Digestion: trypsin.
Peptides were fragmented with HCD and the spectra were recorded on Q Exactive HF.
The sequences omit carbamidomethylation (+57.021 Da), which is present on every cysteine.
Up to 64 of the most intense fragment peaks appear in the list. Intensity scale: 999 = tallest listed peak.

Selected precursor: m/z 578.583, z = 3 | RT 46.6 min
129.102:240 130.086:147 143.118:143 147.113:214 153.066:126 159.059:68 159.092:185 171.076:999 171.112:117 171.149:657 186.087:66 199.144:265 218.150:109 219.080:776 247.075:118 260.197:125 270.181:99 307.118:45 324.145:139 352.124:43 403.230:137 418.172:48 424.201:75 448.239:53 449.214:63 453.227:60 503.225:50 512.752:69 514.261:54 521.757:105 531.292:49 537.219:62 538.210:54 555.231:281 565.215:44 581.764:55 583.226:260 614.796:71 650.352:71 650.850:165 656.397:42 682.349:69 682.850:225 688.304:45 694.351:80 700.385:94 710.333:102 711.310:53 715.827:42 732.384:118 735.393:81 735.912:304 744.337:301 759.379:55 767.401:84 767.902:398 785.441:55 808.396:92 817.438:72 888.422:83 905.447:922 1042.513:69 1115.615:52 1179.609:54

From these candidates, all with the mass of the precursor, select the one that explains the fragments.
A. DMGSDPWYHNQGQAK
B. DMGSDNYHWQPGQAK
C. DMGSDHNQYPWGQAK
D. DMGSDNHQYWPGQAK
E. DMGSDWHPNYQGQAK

E, i.e. DMGSDWHPNYQGQAK. For the b and y ions, the match counts are 8 for A, 7 for B, 7 for C, 7 for D and 14 for E.

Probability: 0.99
Matched peaks: 905.447 y8, 219.080 a2, 744.337 y13(2+), 129.102 y1-H2O, 147.113 y1, 159.092 imm(W), 130.086 y1-NH3, 403.230 y4, 247.075 b2, 218.150 y2, 521.757 y9(2+), 808.396 y7, 888.422 y8-NH3, 694.351 y6, 614.796 y10(2+), 1042.513 y9, 453.227 y8(2+), 514.261 y5-NH3, 503.225 int. PNYQ, 531.292 y5, 688.304 int. PNYQGQ, 715.827 y12(2+)